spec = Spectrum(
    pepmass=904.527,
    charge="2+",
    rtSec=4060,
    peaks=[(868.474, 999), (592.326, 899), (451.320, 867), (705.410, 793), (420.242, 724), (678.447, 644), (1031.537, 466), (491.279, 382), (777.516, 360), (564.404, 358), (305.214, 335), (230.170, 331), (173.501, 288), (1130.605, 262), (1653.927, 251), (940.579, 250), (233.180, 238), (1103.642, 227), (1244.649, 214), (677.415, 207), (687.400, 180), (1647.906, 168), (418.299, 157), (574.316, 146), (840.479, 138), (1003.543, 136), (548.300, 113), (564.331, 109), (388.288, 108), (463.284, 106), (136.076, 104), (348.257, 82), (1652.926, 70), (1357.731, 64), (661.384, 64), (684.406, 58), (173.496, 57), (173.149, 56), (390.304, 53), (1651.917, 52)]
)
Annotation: 451.32 y1 +K[+304.2071]; 564.40 y2 +L; 678.45 y3 +N; 777.52 y4 +V; 940.58 y5 +Y; 1103.64 y6 +Y; 420.24 b1 +[+304.2071]-D; 491.28 b2 +A; 592.33 b3 +T; 705.41 b4 +I; 868.47 b5 +Y; 1031.54 b6 +Y; 1130.61 b7 +V; 1244.65 b8 +N; 1357.73 b9 +L; 574.32 b3-H2O; 687.40 b4-H2O; 463.28 a2; 564.33 a3; 677.42 a4; 840.48 a5; 1003.54 a6; 136.08 Imm-Y; 305.21 cleaved tag
Peptide call: [+304.2071]-DATIYYVNLK[+304.2071] [very high]
Formula: C72[13C]14H136N14[15N]4O23
Theoretical neutral mass: 1807.0377 Da
Bonds covered: 9 of 9
Taxon: Rattus norvegicus
Observed mass: 1807.039 Da
Order not shown by the fragments: none

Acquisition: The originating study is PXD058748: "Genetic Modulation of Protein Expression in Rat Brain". organism=Rattus norvegicus. Conditions of this sample: material: whole brain. Protease used: trypsin. Mass spectrometer: Orbitrap Fusion. Fragmentation method: HCD.